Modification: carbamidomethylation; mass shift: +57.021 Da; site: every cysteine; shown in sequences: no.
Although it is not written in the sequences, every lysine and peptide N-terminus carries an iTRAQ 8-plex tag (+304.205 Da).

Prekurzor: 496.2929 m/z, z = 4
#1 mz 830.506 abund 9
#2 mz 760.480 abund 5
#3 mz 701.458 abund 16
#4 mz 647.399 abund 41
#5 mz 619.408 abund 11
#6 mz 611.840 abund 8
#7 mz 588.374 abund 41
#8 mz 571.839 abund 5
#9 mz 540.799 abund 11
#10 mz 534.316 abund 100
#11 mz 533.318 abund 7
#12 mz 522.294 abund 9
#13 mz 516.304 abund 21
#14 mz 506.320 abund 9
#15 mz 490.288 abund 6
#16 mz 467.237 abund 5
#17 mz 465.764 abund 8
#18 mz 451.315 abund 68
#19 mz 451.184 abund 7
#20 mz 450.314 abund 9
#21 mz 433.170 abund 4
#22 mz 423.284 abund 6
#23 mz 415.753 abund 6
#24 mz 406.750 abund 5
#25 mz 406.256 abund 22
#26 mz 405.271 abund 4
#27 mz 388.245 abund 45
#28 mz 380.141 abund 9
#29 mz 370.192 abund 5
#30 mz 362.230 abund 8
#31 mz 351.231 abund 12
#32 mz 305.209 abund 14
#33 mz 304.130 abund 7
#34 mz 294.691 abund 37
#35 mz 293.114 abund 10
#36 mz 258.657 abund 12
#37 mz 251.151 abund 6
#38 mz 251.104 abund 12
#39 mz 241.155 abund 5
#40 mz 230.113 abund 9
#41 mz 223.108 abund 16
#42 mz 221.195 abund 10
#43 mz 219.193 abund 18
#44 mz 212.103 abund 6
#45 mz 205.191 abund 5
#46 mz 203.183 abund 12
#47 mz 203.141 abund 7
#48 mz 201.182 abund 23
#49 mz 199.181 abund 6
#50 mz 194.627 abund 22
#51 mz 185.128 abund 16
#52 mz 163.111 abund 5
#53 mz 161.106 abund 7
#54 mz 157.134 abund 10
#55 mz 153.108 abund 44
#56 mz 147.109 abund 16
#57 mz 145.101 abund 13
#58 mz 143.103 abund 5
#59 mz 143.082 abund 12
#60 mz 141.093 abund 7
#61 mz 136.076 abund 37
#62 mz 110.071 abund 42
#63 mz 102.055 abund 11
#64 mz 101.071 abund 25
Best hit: TQILAASYELHK (near certain, 99%)
Mods: only the fixed ones | Theoretical neutral mass: 1981.1458 Da | Precursor mass error: -1.7 ppm | Bond coverage: 9 of 11 | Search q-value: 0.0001 | Protein match: Spectrin beta chain, non-erythrocytic 1 (Fragments) (SPTBN1, P85986) | Species: Capra hircus | Measured neutral mass: 1981.142 Da | Residues the ladder does not order: S7-Y8
Peak identities:
#1 mz 830.506 abund 9 = y4
#2 mz 760.480 abund 5 = b4
#3 mz 701.458 abund 16 = y3
#4 mz 647.399 abund 41 = b3
#5 mz 619.408 abund 11 = a3
#6 mz 611.840 abund 8 = y8++
#7 mz 588.374 abund 41 = y2
#8 mz 571.839 abund 5 = n/a
#9 mz 540.799 abund 11 = y6++
#10 mz 534.316 abund 100 = b2
#11 mz 533.318 abund 7 = n/a
#12 mz 522.294 abund 9 = n/a
#13 mz 516.304 abund 21 = b2-H2O
#14 mz 506.320 abund 9 = a2
#15 mz 490.288 abund 6 = n/a
#16 mz 467.237 abund 5 = n/a
#17 mz 465.764 abund 8 = n/a
#18 mz 451.315 abund 68 = y1
#19 mz 451.184 abund 7 = n/a
#20 mz 450.314 abund 9 = n/a
#21 mz 433.170 abund 4 = n/a
#22 mz 423.284 abund 6 = n/a
#23 mz 415.753 abund 6 = y4++
#24 mz 406.750 abund 5 = y4-H2O++
#25 mz 406.256 abund 22 = b1
#26 mz 405.271 abund 4 = n/a
#27 mz 388.245 abund 45 = n/a
#28 mz 380.141 abund 9 = internal-SYE
#29 mz 370.192 abund 5 = n/a
#30 mz 362.230 abund 8 = n/a
#31 mz 351.231 abund 12 = y3++
#32 mz 305.209 abund 14 = tag ion
#33 mz 304.130 abund 7 = n/a
#34 mz 294.691 abund 37 = y2++
#35 mz 293.114 abund 10 = internal-YE
#36 mz 258.657 abund 12 = n/a
#37 mz 251.151 abund 6 = n/a
#38 mz 251.104 abund 12 = n/a
#39 mz 241.155 abund 5 = n/a
#40 mz 230.113 abund 9 = internal-AAS
#41 mz 223.108 abund 16 = n/a
#42 mz 221.195 abund 10 = n/a
#43 mz 219.193 abund 18 = n/a
#44 mz 212.103 abund 6 = internal-AAS-H2O
#45 mz 205.191 abund 5 = n/a
#46 mz 203.183 abund 12 = n/a
#47 mz 203.141 abund 7 = n/a
#48 mz 201.182 abund 23 = n/a
#49 mz 199.181 abund 6 = n/a
#50 mz 194.627 abund 22 = n/a
#51 mz 185.128 abund 16 = internal-LA
#52 mz 163.111 abund 5 = n/a
#53 mz 161.106 abund 7 = n/a
#54 mz 157.134 abund 10 = internal-LA-CO
#55 mz 153.108 abund 44 = n/a
#56 mz 147.109 abund 16 = n/a
#57 mz 145.101 abund 13 = n/a
#58 mz 143.103 abund 5 = n/a
#59 mz 143.082 abund 12 = internal-AA
#60 mz 141.093 abund 7 = n/a
#61 mz 136.076 abund 37 = immonium Y
#62 mz 110.071 abund 42 = immonium H
#63 mz 102.055 abund 11 = immonium E
#64 mz 101.071 abund 25 = immonium Q

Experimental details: Source organism: Capra hircus. Enzymatic digestion was performed using trypsin. Note that the instrument was Q Exactive HF.